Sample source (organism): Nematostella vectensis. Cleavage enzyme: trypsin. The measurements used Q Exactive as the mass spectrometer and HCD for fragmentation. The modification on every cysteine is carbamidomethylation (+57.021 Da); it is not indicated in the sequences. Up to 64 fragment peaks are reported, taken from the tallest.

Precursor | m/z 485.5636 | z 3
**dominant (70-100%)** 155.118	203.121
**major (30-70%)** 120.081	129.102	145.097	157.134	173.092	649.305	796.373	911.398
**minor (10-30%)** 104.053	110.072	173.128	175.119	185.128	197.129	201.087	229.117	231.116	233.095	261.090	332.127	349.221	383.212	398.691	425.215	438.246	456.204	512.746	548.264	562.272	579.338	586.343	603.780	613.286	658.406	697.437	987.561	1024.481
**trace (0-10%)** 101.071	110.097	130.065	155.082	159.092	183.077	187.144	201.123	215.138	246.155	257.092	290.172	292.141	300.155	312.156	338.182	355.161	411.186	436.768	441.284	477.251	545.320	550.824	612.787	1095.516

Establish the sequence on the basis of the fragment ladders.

With a charge of 3+, the precursor at m/z 485.5636 amounts to 1453.669 Da as a neutral molecule.

y series, reading in from the C-terminus, initial value water plus a proton (19.018):
y1 175.119: +156.101 = R
y2 338.182: +163.063 = Y
y3 425.215: +87.033 = S
y4 562.272: +137.057 = H
y5 649.305: +87.033 = S
y6 796.373: +147.068 = F
y7 911.398: +115.025 = D
y8 1024.481: +113.083 = L/I
y9 1095.516: +71.035 = A
The last y ion falls 359.16 short of MH+, which corresponds to a gap, left open

Together the steps give [359.16]ALDFSHSYR, with each open stretch written as its mass. L = Leu or Ile.

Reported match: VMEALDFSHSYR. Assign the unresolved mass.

VME weighs 359.151, for the gap of 359.16.
The whole peptide comes to 1453.666 Da, against 1453.669 measured.

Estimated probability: 99%
Assignments: 175.12: y1; 338.18: y2; 425.22: y3; 562.27: y4; 649.31: y5; 796.37: y6; 398.69: y6^2+; 911.40: y7; 456.20: y7^2+; 1024.48: y8; 512.75: y8^2+; 1095.52: y9; 548.26: y9^2+; 612.79: y10^2+; 231.12: b2; 603.78: y10-18^2+; 203.12: a2; 157.13: internal AL-28; 173.09: internal EA-28; 183.08: internal EA-18; 185.13: internal AL; 201.09: internal EA; 201.12: internal LD-28; 229.12: internal LD; 233.10: internal ME-28; 261.09: internal ME; 300.16: internal ALD; 332.13: internal MEA; 104.05: Imm-M; 110.07: Imm-H; 120.08: Imm-F; 613.29: y10^2+ isotope